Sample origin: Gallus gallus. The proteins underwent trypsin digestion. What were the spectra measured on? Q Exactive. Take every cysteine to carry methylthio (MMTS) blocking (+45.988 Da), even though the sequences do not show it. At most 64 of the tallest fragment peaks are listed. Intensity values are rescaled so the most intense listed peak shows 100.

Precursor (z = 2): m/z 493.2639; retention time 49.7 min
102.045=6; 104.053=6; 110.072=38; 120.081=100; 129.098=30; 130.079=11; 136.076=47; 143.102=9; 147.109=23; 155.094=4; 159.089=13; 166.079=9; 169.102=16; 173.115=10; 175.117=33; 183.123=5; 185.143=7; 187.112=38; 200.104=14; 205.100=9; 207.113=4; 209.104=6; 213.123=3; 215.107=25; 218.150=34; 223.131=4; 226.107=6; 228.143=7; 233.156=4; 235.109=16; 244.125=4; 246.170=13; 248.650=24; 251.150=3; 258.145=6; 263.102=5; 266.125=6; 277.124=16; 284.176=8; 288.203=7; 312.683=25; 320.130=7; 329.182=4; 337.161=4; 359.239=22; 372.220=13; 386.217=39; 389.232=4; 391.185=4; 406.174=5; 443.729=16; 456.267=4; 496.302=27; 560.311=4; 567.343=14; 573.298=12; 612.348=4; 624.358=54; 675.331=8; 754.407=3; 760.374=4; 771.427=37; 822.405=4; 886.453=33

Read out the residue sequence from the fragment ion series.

The precursor ion (m/z 493.2639, charge 2+) has a neutral mass of 984.513 Da.

The y ions, taken from the C-terminus, build up from water plus a proton (19.018):
y1 175.117: +156.099 = R
y2 288.203: +113.086 = L/I
y3 359.239: +71.036 = A
y4 496.302: +137.063 = H
y5 567.343: +71.041 = A
y6 624.358: +57.015 = G
y7 771.427: +147.069 = F
y8 886.453: +115.026 = D
Remaining mass between the last y ion and MH+: 99.07 = V

Assigned peptide VDFGAHALR, theoretical mass 984.514 Da. The steps do not tell L from I, so the letters chosen there are not shown by the ladders.

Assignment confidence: secure
Interpreted peaks:
mz,ion
110.07,Imm-H
120.08,Imm-F
175.12,y1+
209.10,internal AH
235.11,internal DF-CO
248.65,y4++
263.10,internal DF
266.13,internal GAH
284.18,y5++
288.20,y2+
312.68,y6++
337.16,internal GAHA
359.24,y3+
386.22,y7++
443.73,y8++
496.30,y4+
567.34,y5+
624.36,y6+
754.41,y7-NH3+
771.43,y7+
886.45,y8+